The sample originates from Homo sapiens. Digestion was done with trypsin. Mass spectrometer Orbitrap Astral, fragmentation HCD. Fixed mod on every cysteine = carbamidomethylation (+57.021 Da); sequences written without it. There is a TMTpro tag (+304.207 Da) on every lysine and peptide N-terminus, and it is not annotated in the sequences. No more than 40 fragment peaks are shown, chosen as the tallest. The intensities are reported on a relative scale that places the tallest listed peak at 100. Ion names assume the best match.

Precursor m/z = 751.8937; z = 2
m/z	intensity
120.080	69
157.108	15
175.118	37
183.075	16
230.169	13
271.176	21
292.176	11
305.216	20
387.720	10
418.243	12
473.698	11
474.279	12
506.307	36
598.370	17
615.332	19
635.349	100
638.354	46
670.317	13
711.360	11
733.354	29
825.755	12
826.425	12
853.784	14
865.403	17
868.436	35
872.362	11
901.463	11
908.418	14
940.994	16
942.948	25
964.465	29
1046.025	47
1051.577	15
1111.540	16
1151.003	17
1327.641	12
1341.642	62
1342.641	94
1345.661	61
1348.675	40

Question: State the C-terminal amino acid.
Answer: Arginine, written R.

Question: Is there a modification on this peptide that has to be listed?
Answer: No, there is none to report.

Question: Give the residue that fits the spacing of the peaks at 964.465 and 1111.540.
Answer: The spacing of 147.075 matches phenylalanine (F), whose residue mass is 147.068.

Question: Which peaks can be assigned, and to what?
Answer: y1 (175.118) | y4 (506.307) | y5 (635.349) | y7 (865.403) | y8 (964.465) | y9 (1111.540) | b5 (868.436) | y1-18 (157.108) | y2-17 (271.176) | y3-17 (418.243) | y6-17 (733.354) | imm(F) (120.080) | intact tag (305.216)

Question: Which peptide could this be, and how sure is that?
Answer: SFVDDEAFIR (0.99)

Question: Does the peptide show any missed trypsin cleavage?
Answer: No missed cleavages.

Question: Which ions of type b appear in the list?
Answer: b5.

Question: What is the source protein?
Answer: Glycogen phosphorylase, muscle form (PYGM, P11217), residues 524 to 533.